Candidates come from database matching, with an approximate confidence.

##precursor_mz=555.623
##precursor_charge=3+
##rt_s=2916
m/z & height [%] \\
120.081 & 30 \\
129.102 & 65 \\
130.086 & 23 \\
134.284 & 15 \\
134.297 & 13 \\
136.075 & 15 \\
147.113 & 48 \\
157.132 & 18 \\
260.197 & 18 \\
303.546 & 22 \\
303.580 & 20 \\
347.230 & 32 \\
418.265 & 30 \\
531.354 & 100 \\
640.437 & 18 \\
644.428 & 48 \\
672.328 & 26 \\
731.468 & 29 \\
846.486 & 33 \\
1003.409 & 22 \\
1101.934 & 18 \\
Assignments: y1 +K at 147.113, y2 +L at 260.197, y3 +S at 347.230, y4 +A at 418.265, y5 +L at 531.354, y6 +I at 644.428, y7 +S at 731.468, y8 +D at 846.486, b6 at 672.328, y1-H2O at 129.102, y1-NH3 at 130.086, b9-H2O at 1003.409
Candidates, best first:
1. KNLNSDM(ox)DSILASLK - 0.99
PTMs: oxidation on M7
Chemical formula: C69H121N19O26S
Explained intensity: 74%
Cleavages seen: 9 of 14
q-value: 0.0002
Observed mass: 1663.847 Da
Residues the ladder does not order: K1-D6

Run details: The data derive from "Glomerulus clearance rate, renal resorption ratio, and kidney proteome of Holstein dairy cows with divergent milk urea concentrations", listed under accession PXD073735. Species: Bos taurus. Conditions of this sample: strain: German Holstein; material: kidney cortex and medulla; medium: total mixed ration, 15% crude protein. Digestion of the proteins employed trypsin. The instrument used was Q Exactive HF.